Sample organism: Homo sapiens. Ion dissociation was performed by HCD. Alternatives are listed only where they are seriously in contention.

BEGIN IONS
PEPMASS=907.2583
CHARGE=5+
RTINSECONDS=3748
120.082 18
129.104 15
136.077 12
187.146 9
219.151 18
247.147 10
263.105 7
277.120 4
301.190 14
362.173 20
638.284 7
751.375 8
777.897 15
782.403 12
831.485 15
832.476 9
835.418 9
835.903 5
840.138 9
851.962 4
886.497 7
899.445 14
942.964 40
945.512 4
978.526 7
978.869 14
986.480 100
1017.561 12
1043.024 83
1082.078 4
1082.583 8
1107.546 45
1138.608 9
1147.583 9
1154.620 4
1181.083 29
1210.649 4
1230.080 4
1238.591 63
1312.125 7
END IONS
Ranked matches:
#1 VIPKSVTPERIAEN(deam)FKVFDFELSSQDMTTLLSYNRNWR (0.45)
#2 VIPKSVTPERIAENFKVFDFELSSQDMTTLLSYNRNWR selected as M+1 (0.45)
The 1 Da shift has two readings: isotope or deamidation.
From protein: Aldo-keto reductase family 1 member B1 (AKR1B1, P15121)
Location: 260-297
Organism: Homo sapiens
Fragment assignments for the leading candidate: 777.897 y(12)^2+, 835.418 y(13)^2+, 899.445 y(14)^2+, 942.964 y(15)^2+, 986.480 y(16)^2+, 1043.024 y(17)^2+, 1107.546 y(18)^2+, 1181.083 y(19)^2+, 1238.591 y(20)^2+, 1312.125 y(21)^2+, 1230.080 y(20)-NH3^2+, 219.151 VF-CO internal, 247.147 VF internal, 263.105 N(deam)F internal, 277.120 FE internal, 362.173 VFD internal, 120.082 imm. F, 136.077 imm. Y